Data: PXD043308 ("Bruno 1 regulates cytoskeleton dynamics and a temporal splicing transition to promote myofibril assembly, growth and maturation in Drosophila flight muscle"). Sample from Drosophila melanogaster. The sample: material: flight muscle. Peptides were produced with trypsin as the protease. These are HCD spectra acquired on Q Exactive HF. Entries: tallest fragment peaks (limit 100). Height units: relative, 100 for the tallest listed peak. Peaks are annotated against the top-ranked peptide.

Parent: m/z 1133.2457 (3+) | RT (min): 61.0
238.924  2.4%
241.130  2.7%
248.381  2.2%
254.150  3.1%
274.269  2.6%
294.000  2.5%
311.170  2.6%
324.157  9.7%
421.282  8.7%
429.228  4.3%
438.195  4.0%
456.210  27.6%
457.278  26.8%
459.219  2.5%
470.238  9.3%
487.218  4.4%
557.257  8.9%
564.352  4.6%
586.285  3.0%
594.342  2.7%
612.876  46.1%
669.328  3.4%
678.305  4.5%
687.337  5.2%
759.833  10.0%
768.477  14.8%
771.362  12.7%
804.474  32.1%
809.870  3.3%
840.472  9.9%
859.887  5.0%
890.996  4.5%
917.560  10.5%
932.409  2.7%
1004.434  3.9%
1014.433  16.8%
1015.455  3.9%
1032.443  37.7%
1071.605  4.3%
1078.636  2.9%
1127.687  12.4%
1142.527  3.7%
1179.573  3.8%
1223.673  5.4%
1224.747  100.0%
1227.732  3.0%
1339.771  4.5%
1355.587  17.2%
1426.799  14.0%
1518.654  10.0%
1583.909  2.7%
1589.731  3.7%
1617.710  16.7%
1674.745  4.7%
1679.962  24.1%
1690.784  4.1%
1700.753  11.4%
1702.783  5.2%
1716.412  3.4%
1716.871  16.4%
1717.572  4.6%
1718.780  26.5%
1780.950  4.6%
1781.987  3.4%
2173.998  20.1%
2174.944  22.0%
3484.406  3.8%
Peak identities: y4 (457.278), y5 +H (594.342), y7 +PL (804.474), y8 +L (917.560), y10 +PI (1127.687), y10 2+ (564.352), y11 +P (1224.747), y11 2+ (612.876), y12 +D (1339.771), y13 +S (1426.799), y16 +PGV (1679.962), y16 2+ (840.472), y17 2+ +T (890.996), b4 (470.238), b7 +SVD (771.362), b9 +C[Carbamidomethyl]T (1032.443), b12 +PPE (1355.587), b12 2+ (678.305), b13 +Y (1518.654), b13 2+ (759.833), b14 +V (1617.710), b15 +T (1718.780), b15 2+ (859.887), b20 (2173.998), b2-NH3 (241.130), b9-H2O (1014.433), b15-H2O (1700.753), a14 (1589.731), a15 (1690.784), internal PGV (254.150), internal PNV (311.170), internal PPE (324.157), internal PPIL (421.282), internal PGVSD (456.210), internal PPEY (487.218), internal PPEYV (586.285), internal PPEYVT (687.337)
Proposed peptides:
1. TRPDSVDC[Carbamidomethyl]TPPEYVTPGVSDPPILPLHPNVK [confident]
Modified residues: carbamidomethylation on C8
Chemical formula: C151H237N39O48S
Cleavages seen: 15 of 30
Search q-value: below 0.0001
Precursor neutral mass: 3396.715 Da
Order not shown by the fragments: T1-D4, S5-D7, C8-T9, P10-E12, P16-V18, P22-I23, P25-L26, P28-K31